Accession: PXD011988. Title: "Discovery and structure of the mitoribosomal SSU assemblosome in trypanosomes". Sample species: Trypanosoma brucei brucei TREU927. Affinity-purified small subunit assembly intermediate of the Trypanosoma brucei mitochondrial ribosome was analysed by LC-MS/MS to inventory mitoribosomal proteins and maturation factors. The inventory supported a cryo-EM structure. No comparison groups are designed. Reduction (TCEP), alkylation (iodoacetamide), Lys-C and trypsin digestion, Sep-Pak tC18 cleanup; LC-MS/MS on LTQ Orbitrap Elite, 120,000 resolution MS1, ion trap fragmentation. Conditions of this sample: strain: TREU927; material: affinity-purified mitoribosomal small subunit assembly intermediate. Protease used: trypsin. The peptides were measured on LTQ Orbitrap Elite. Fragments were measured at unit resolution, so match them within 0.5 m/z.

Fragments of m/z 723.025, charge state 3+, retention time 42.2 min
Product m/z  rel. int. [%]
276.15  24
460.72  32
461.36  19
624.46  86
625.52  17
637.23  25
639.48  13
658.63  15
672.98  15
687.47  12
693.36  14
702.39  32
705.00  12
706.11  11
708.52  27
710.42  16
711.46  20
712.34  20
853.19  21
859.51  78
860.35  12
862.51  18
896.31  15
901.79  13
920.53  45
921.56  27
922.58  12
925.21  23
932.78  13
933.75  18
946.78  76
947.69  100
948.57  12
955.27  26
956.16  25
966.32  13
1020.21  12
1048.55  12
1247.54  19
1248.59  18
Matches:
- KFQDHLYEGEPLFM[+15.9949]QLR: fairly confident, 90%
Formula: C99H147N25O28S; Monoisotopic mass: 2166.0568 Da; Explained intensity: 38%; Bonds covered: 5 of 16; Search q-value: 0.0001; Protein: Phosphotyrosine protein phosphatase I domain-containing protein (Tb09.160.2100, Q38FI3); Residues: 174-190; Precursor neutral mass: 2166.053 Da; Stretches of unproven order: Q3-E10, F13-R17
Peak annotations: b(2) (276.15), y(7)²⁺ (460.72), b(10)²⁺ (624.46), b(11)²⁺ (672.98), y(5)-NH3 (693.36), y(5) (710.42), y(7) (920.53), y(7) isotope (921.56), y(15)²⁺ (946.78), y(16)²⁺ (1020.21), b(10) (1247.54), b(10) isotope (1248.59)